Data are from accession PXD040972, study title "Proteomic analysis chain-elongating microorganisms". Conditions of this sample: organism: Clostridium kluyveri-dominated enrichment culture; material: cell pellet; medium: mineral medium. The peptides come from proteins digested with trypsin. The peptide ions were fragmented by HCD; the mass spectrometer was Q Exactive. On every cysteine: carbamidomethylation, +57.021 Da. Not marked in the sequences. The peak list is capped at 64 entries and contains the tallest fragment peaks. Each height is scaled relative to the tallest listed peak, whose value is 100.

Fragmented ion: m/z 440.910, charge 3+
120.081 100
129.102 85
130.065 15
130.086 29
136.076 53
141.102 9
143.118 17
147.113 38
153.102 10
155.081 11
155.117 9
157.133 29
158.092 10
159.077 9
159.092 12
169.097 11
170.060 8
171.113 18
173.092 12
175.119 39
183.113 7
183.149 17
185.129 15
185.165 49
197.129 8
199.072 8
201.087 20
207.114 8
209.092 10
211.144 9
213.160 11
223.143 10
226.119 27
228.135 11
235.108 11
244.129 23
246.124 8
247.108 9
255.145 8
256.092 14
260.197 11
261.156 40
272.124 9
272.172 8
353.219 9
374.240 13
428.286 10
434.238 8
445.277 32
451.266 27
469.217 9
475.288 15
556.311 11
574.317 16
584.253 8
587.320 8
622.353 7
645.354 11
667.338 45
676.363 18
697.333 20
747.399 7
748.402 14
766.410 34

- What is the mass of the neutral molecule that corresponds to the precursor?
  1319.708 Da = 3 × (m/z − 1.00728).

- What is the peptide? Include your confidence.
  KLEFSAAEALNK
ID confidence: 99%

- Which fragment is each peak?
  F immonium (120.08); y1-18 (129.10); y2 (261.16); y1 (147.11); y4 (445.28); y1-17 (130.09); y2-17 (244.13); b6 (676.36); y5 (574.32); y3 (374.24); y6 (645.35); y5-18 (556.31); y4^2 (223.14); b3-18 (353.22); int AAE (272.12); b5-18 (587.32); b7 (747.40)

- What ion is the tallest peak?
  That's F immonium at m/z 120.081, in other words the immonium ion of phenylalanine.

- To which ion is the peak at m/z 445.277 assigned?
  That's y4 at m/z 445.277, in other words the last 4 residues (ALNK), charge 1+.

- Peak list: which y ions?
  y1, y2, y3, y4, y5 and y6.

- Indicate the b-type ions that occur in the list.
  b6 and b7.